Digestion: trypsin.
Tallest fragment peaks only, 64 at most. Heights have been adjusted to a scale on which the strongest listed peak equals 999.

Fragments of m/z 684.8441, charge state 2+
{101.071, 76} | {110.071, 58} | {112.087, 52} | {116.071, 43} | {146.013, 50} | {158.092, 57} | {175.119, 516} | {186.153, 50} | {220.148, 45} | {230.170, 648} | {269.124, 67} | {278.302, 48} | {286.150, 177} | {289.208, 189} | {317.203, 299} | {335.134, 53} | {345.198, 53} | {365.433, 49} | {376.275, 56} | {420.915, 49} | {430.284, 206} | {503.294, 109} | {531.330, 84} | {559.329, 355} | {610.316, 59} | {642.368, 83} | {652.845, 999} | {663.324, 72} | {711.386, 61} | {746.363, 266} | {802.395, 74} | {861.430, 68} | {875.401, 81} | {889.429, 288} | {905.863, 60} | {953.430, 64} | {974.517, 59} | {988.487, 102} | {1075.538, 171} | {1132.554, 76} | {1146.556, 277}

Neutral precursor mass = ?
The expression (m/z − 1.00728) × 2 evaluates to 1367.674 Da.

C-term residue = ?
R, arginine.

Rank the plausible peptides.
(tmt)-SLEM(ox)C(cam)SIQR (prob. 0.99)

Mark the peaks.
101.07 Imm-Q, 112.09 Imm-R-NH3, 158.09 y1-NH3, 175.12 y1, 230.17 whole tag, 286.15 y2-NH3, 289.21 a1, 317.20 b1, 430.28 b2, 503.29 y4, 531.33 a3, 559.33 b3, 642.37 b4-CH4SO, 652.85 prec-CH4SO^2, 663.32 y5, 746.36 y6-CH4SO, 802.40 b5-CH4SO, 875.40 y7-CH4SO, 889.43 b6-CH4SO, 953.43 b6, 988.49 y8-CH4SO